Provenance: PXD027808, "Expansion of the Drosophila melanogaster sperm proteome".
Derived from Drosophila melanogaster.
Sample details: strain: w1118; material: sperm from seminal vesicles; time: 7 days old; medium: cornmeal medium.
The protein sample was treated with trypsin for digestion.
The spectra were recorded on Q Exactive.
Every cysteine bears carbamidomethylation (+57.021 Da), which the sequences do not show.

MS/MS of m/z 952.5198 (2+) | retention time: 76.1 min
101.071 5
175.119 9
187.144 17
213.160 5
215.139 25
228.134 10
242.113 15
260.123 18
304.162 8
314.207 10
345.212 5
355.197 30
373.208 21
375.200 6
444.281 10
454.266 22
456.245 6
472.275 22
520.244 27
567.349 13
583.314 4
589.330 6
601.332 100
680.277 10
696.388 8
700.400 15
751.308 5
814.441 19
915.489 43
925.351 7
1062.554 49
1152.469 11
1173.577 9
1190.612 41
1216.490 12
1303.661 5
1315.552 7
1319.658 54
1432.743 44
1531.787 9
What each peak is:
m/z 175.119: y1
m/z 304.162: y2
m/z 601.332: y5
m/z 700.400: y6
m/z 814.441: y7
m/z 915.489: y8
m/z 1062.554: y9
m/z 1190.612: y10
m/z 1319.658: y11
m/z 1432.743: y12
m/z 260.123: b3
m/z 373.208: b4
m/z 472.275: b5
m/z 583.314: y5-H2O
m/z 1173.577: y10-NH3
m/z 242.113: b3-H2O
m/z 355.197: b4-H2O
m/z 454.266: b5-H2O
m/z 567.349: b6-H2O
m/z 696.388: b7-H2O
m/z 345.212: a4
m/z 444.281: a5
m/z 187.144: int. TL-CO
m/z 213.160: int. LV
m/z 215.139: int. TL
m/z 314.207: int. TLV
m/z 101.071: immonium Q
Peptide: TGTLVLEQFTNVPTVER - 90%
Modifications: none
Calculated mass: 1903.0051 Da
Matched intensity: 84%